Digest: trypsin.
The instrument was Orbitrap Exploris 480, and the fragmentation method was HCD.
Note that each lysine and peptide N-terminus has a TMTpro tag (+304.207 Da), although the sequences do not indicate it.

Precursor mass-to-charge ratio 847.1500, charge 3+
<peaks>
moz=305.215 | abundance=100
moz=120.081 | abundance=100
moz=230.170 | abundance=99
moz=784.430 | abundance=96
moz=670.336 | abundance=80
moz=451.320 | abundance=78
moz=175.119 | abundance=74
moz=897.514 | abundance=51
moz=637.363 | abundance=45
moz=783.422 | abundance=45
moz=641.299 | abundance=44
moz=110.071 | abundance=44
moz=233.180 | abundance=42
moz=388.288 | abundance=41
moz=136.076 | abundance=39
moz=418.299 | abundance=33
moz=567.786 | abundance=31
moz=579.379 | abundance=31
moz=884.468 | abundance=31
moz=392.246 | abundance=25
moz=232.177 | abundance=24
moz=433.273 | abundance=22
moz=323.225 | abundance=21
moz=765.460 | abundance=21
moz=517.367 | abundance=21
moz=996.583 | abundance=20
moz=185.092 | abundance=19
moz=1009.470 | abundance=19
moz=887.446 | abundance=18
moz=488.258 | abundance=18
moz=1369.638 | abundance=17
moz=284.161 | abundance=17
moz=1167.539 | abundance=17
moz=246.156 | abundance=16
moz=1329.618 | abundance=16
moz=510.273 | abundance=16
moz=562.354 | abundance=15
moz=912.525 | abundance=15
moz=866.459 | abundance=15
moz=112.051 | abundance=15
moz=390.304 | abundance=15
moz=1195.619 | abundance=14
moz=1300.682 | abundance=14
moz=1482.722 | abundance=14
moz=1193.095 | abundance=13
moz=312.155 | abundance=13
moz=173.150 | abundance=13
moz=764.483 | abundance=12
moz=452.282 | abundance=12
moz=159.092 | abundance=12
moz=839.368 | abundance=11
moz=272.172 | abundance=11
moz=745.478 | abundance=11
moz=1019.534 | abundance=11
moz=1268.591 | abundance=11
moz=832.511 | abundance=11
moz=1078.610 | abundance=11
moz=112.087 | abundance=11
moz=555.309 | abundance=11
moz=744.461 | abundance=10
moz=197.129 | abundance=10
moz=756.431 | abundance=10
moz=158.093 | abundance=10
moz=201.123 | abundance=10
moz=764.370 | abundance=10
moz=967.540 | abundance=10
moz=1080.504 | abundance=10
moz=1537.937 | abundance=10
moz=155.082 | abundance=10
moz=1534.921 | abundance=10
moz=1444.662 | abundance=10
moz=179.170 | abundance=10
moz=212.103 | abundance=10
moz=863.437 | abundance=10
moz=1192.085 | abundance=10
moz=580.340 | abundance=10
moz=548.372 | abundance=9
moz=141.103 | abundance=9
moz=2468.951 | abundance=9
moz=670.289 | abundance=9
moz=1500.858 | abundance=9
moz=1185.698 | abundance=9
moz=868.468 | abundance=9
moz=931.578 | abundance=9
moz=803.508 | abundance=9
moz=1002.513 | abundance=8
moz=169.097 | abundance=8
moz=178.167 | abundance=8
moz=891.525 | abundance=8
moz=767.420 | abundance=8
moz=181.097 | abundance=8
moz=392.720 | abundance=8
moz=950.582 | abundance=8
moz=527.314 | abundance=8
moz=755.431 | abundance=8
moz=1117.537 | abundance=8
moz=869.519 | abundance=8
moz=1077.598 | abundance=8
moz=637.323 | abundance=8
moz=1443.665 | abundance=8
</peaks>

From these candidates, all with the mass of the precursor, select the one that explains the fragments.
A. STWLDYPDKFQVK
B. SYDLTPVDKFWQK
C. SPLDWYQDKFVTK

Chosen: B (SYDLTPVDKFWQK).

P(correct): 99%
Marked peaks:
* 451.320 = y1
* 579.379 = y2
* 765.460 = y3
* 912.525 = y4
* 392.246 = b1
* 555.309 = b2
* 670.336 = b3
* 783.422 = b4
* 884.468 = b5
* 1195.619 = b8
* 562.354 = y2-NH3
* 866.459 = b5-H2O
* 527.314 = a2
* 755.431 = a4
* 312.155 = internal PVD
* 744.461 = internal PVDK
* 891.525 = internal PVDKF
* 120.081 = imm(F)
* 136.076 = imm(Y)
* 159.092 = imm(W)
* 305.215 = whole tag